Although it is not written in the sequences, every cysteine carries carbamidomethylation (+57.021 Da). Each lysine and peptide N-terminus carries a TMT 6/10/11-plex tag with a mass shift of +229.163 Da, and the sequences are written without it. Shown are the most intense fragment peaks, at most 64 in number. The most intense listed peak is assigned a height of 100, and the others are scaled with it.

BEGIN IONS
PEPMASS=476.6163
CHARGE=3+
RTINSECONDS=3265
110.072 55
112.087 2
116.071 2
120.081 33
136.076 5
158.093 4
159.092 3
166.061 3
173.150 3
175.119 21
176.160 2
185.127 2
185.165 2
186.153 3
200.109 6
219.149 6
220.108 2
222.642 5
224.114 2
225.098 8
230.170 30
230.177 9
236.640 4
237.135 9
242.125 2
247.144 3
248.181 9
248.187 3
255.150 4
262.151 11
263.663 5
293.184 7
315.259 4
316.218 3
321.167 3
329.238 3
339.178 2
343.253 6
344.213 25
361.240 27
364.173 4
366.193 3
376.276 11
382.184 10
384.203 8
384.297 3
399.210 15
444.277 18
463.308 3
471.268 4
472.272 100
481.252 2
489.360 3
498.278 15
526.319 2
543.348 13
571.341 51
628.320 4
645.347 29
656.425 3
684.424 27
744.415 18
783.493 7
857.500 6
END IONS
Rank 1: NQVLVFVHSR 0.99
Chemical formula: C62[13C]4H107N18[15N]O16; Monoisotopic mass: 1426.8248 Da; Error: +1.6 ppm; Explained intensity: 78%; Backbone bonds with an ion: 9 of 9; Protein match: U5 small nuclear ribonucleoprotein 200 kDa helicase (SNRNP200, O75643); Measured neutral mass: 1426.827 Da; Order not shown by the fragments: none
Annotated peaks: 175.119 (y(1)); 262.151 (y(2)); 399.210 (y(3)); 200.109 (y(3)(2+)); 498.278 (y(4)); 645.347 (y(5)); 744.415 (y(6)); 857.500 (y(7)); 344.213 (b(1)); 472.272 (b(2)); 571.341 (b(3)); 684.424 (b(4)); 783.493 (b(5)); 158.093 (y(1)-NH3); 382.184 (y(3)-NH3); 481.252 (y(4)-NH3); 628.320 (y(5)-NH3); 316.218 (a(1)); 444.277 (a(2)); 543.348 (a(3)); 656.425 (a(4)); 219.149 (int. VF-CO); 225.098 (int. HS); 237.135 (int. VH); 247.144 (int. VF); 384.203 (int. FVH); 110.072 (Imm-H); 112.087 (Imm-R-NH3); 120.081 (Imm-F); 230.170 (cleaved tag)

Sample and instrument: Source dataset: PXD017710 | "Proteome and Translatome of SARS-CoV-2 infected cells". Sample organism: Homo sapiens. The sample: run type: fraction series; material: cells; fraction: 8. Protein cleavage by trypsin. Spectra were acquired by HCD fragmentation; the instrument was Q Exactive HF.